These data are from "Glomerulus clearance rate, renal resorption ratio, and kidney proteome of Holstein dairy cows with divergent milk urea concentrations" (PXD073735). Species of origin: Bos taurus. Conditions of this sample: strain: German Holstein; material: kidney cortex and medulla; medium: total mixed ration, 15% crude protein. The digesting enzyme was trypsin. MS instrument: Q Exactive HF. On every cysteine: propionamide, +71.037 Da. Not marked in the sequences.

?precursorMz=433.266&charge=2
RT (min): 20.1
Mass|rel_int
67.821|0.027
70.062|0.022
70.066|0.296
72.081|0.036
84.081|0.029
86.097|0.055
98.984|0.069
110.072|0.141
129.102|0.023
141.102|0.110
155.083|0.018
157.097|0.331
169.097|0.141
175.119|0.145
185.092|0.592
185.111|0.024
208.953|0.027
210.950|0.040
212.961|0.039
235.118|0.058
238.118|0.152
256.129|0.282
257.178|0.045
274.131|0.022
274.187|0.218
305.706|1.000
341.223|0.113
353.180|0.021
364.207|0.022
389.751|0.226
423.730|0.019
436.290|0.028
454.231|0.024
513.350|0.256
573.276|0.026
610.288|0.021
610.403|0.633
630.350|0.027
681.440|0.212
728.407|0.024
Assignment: SPAPPIKR
Certainty: almost certain, 98%
Chemical formula: C39H68N12O10 | Calculated monoisotopic mass: 864.5181 Da | Bonds covered: 5 of 7 | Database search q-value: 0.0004 | Source protein: NADH dehydrogenase [ubiquinone] 1 alpha subcomplex subunit 7 (NDUFA7, Q05752) | Position in protein: 96-103 | Protein's organism: Bos taurus | Precursor neutral mass: 864.517 Da
Explained peaks:
175.119: y1
513.350: y4
257.178: y4^2
610.403: y5
305.706: y5^2
681.440: y6
341.223: y6^2
389.751: y7^2
185.092: b2
256.129: b3
353.180: b4
238.118: b3-H2O
157.097: a2
141.102: internal-PA-CO
169.097: internal-PA
436.290: internal-PPIK
70.066: Imm-P
84.081: Imm-K-NH3
86.097: Imm-L/I